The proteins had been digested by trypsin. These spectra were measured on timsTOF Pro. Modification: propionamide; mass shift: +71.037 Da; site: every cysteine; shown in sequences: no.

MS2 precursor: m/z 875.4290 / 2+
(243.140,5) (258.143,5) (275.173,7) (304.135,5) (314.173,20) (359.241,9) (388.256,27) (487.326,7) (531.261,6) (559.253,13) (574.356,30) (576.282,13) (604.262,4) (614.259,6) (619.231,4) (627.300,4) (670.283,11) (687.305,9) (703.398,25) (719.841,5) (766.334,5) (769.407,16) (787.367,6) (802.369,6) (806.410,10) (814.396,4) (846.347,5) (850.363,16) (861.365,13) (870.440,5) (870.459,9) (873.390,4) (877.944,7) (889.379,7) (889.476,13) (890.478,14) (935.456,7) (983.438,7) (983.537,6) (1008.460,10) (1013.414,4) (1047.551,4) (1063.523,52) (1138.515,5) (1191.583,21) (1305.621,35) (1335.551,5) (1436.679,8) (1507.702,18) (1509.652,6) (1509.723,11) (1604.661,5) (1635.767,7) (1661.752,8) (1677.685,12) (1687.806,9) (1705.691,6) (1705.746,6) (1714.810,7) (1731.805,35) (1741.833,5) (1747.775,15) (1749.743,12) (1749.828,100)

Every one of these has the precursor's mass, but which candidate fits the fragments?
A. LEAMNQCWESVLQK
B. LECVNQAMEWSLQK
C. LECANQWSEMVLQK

Option A, LEAMNQCWESVLQK.

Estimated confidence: almost certain, 99%
Assigned peaks:
258.14 → y2-NH3
275.17 → y2
314.17 → b3
388.26 → y3
487.33 → y4
531.26 → a5
559.25 → b5
574.36 → y5
670.28 → b6-NH3
687.31 → b6
703.40 → y6
861.37 → b7
889.48 → y7
890.48 → y7 isotope
1063.52 → y8
1191.58 → y9
1305.62 → y10
1436.68 → y11
1507.70 → y12
1749.83 → precursor